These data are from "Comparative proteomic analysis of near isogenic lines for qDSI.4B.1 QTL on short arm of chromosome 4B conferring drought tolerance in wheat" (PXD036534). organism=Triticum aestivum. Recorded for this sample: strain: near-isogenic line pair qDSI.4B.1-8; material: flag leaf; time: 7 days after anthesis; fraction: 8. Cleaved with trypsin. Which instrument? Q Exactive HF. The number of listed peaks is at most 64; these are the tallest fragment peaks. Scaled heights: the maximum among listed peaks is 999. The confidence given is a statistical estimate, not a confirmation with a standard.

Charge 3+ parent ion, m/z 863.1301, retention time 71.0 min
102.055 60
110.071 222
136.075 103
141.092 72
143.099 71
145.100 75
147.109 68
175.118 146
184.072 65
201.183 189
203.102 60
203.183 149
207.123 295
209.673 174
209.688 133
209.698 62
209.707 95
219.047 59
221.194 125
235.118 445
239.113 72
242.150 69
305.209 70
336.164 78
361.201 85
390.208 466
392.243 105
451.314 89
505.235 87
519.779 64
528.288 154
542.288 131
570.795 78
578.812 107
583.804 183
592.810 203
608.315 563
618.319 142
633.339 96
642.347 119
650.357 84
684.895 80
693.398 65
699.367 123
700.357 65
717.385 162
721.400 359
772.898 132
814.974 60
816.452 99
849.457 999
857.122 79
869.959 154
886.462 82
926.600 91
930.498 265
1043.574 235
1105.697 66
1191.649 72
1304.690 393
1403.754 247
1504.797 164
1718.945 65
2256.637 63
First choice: [iTRAQ8plex]-SSELQPHTVNFLNVVIDNTR
Confidence: 99%
Chemical formula: C106[13C]7H183N32[15N]O36
Mass error: -0.9 ppm
Explained intensity: 72%
Measured neutral mass: 2586.368 Da
Order not fixed by the main ion series: S2-E3, P6-H7, N18-T19
Labelled peaks: immonium E (102.055); immonium H (110.071); y1 (175.118); int. PH-CO (207.123); int. PH (235.118); int. HT (239.113); int. LQ (242.150); tag ion (305.209); int. PHT (336.164); y3 (390.208); b1 (392.243); y4 (505.235); b7(2+) (542.288); b8-H2O(2+) (583.804); b8(2+) (592.810); b3 (608.315); y5 (618.319); b9-H2O(2+) (633.339); b9(2+) (642.347); b10(2+) (699.367); y6-NH3 (700.357); y6 (717.385); b4 (721.400); b11(2+) (772.898); y7 (816.452); b5 (849.457); prec-H2O(3+) (857.122); y15(2+) (869.959); b13(2+) (886.462); y8 (930.498); y9 (1043.574); y11 (1304.690); y12 (1403.754); y13 (1504.797)